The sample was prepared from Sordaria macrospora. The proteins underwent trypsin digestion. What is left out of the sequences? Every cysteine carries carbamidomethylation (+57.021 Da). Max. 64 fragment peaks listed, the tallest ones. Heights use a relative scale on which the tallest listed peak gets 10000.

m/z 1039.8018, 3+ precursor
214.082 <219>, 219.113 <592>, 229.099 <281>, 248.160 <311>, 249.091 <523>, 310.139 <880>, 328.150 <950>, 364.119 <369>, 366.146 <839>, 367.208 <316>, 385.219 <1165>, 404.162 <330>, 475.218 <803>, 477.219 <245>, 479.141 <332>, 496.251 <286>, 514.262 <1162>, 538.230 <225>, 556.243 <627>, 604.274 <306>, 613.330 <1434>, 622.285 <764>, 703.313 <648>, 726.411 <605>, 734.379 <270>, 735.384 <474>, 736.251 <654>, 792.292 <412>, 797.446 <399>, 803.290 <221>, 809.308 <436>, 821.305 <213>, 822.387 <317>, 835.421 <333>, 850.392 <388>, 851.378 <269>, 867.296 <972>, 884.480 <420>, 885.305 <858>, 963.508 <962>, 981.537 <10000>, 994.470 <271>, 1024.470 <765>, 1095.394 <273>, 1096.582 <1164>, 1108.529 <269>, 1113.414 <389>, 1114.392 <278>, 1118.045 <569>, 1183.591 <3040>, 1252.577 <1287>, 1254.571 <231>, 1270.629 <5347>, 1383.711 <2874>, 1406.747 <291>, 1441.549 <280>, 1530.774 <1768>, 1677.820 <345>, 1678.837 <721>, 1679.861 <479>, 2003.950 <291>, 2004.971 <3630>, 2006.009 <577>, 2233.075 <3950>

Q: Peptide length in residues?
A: Residue count: 28.

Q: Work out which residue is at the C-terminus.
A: That is lysine (K).

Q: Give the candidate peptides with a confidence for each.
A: AFM(ox)TDDGMPMPTEFFLSSDPSAIVEHTK - 0.98

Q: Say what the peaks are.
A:
248.160: y2
385.219: y3
514.262: y4
613.330: y5
726.411: y6
797.446: y7
884.480: y8
981.537: y9
1183.591: y11
1270.629: y12
1383.711: y13
1530.774: y14
1677.820: y15
2004.971: y18
2233.075: y20
219.113: b2
366.146: b3
885.305: b8
1113.414: b10
367.208: y3-H2O
496.251: y4-H2O
963.508: y9-H2O
994.470: y18-NH3++
1108.529: y20-NH3++
736.251: b7-H2O
867.296: b8-H2O
1095.394: b10-H2O
229.099: int MP
249.091: int M(ox)T
310.139: int PTE-H2O
328.150: int PTE
364.119: int M(ox)TD
475.218: int PTEF
479.141: int M(ox)TDD
556.243: int PMPTE
622.285: int PTEFF
703.313: int PMPTEF

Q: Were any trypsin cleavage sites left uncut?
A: No site was missed.

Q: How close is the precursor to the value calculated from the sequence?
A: The computed m/z is 1039.8012; the error is therefore +0.6 ppm.

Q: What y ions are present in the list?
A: y2, y3, y4, y5, y6, y7, y8, y9, y11, y12, y13, y14, y15, y18 and y20.

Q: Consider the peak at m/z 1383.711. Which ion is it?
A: Ion y13 is the peak at m/z 1383.711: the last 13 residues (LSSDPSAIVEHTK), charge 1+.